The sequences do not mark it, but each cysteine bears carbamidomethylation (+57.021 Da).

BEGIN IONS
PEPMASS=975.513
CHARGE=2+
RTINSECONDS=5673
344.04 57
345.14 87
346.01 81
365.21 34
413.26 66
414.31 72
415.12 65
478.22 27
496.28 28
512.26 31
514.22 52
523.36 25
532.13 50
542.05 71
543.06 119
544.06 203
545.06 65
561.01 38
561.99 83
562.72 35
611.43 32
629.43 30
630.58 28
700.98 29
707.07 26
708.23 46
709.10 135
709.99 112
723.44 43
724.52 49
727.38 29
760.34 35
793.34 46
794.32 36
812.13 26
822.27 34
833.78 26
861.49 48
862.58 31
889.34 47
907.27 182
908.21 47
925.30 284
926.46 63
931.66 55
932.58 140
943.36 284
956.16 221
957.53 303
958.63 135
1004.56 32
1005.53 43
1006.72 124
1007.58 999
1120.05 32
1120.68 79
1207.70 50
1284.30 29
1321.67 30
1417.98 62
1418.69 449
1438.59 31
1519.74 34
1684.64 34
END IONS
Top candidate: EGDETPNSIPADIVFVIK[Label:13C(6)] 0.99
Chemical formula: C81[13C]6H138N20O30; Share of listed intensity explained: 44%; Cleavages seen: 10 of 17; Protein match: DnaJ homolog subfamily B member 4 (Dnajb4, Q9D832); Neutral mass: 1949.011 Da; Residues the ladder does not order: E1-E4, P6-N7, P10-D12, I17-K18
Assignments: 1007.58 y9, 1418.69 y13, 943.36 b9, 925.30 b9-H2O, 1120.68 y10, 413.26 b4-H2O, 514.22 b5-H2O, 1207.70 y11, 532.13 b5, 724.52 y6, 561.01 y10^2+, 1519.74 y14, 1684.64 b16, 365.21 y3, 611.43 y5, 512.26 y4, 1438.59 b14, 812.13 b8-H2O

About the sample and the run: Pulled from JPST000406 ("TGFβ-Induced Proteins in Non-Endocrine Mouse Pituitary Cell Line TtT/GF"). The sample was obtained from Mus musculus. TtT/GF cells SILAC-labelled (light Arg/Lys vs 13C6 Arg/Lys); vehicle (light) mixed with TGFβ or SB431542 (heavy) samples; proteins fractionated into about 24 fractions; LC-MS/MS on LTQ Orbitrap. Sample details: strain: TtT/GF; material: cultured cells; silac mix: vehicle (light) and SB431542 TGFβ receptor I inhibitor (heavy); fraction: fraction 1. Digestion of the proteins employed trypsin. Instrument = LTQ Orbitrap. Fragment m/z values are accurate only to about 0.5.